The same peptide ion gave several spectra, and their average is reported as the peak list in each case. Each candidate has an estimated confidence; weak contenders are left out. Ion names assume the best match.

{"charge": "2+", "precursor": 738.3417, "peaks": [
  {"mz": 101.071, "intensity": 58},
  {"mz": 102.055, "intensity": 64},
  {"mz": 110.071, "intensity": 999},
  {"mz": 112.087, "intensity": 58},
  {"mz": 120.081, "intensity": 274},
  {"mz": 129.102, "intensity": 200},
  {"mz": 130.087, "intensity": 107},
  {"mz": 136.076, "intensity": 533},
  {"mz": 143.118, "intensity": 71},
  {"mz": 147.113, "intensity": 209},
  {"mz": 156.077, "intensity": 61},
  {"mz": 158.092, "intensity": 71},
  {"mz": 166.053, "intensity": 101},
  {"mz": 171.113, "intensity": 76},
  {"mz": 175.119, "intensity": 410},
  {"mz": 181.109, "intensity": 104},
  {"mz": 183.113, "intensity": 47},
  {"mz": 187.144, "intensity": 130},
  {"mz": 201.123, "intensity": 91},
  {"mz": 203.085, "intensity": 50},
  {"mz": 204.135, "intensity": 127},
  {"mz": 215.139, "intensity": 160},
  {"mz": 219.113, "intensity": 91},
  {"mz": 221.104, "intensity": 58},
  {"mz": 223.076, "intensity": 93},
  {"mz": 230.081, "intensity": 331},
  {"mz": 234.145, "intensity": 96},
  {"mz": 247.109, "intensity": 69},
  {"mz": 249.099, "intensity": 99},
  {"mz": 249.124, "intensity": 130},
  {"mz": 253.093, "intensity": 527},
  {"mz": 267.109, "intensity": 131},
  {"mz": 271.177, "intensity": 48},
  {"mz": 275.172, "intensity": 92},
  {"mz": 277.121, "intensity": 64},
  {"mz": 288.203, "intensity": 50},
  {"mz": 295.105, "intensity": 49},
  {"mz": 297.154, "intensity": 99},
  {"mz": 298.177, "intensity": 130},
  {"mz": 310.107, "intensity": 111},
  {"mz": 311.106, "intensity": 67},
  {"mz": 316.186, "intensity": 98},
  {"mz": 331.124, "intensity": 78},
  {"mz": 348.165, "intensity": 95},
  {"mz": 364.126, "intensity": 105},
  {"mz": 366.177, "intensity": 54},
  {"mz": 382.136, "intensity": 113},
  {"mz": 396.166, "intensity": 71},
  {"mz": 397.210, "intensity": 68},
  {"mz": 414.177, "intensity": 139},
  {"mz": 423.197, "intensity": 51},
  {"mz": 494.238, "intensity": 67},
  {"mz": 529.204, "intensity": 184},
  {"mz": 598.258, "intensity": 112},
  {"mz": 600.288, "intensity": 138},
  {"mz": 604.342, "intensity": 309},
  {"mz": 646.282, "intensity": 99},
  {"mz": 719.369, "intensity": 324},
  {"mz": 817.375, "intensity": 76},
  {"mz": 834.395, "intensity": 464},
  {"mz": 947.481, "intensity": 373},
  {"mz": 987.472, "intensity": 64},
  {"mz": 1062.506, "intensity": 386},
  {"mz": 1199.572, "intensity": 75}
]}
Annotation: 175.119 (y1 +R) | 288.203 (y2 +I) | 604.342 (y5 +NTT) | 719.369 (y6 +D) | 834.395 (y7 +N[Deamidated]) | 947.481 (y8 +I) | 1062.506 (y9 +D) | 1199.572 (y10 +H) | 600.288 (y10(2+)) | 277.121 (b2 +FE) | 414.177 (b3 +H) | 529.204 (b4 +D) | 158.092 (y1-NH3) | 271.177 (y2-NH3) | 817.375 (y7-NH3) | 396.166 (b3-H2O) | 249.124 (a2) | 187.144 (int. TI-CO) | 215.139 (int. TI) | 230.081 (int. DN) | 249.099 (int. EH-H2O) | 253.093 (int. HD) | 267.109 (int. EH) | 298.177 (int. TTI-H2O) | 316.186 (int. TTI) | 331.124 (int. DNT) | 364.126 (int. EHD-H2O) | 366.177 (int. HDI) | 382.136 (int. EHD) | 102.055 (E immonium) | 110.071 (H immonium) | 112.087 (R-NH3 immonium) | 120.081 (F immonium)
Interpretation: FEHDIN[Deamidated]DNTTIR
Match confidence: 99%
Not ruled out: n/a
Calculated mass: 1474.6688 Da
Share of listed intensity explained: 67%
Cleavages seen: 8 of 11
Source protein: Catecholate siderophore receptor Fiu (fiu, P75780)
Residues: 314-325
Species: Escherichia coli
Order not fixed by the main ion series: F1-E2, N8-T10

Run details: Species sampled: Escherichia coli. MS/MS fragmentation: HCD.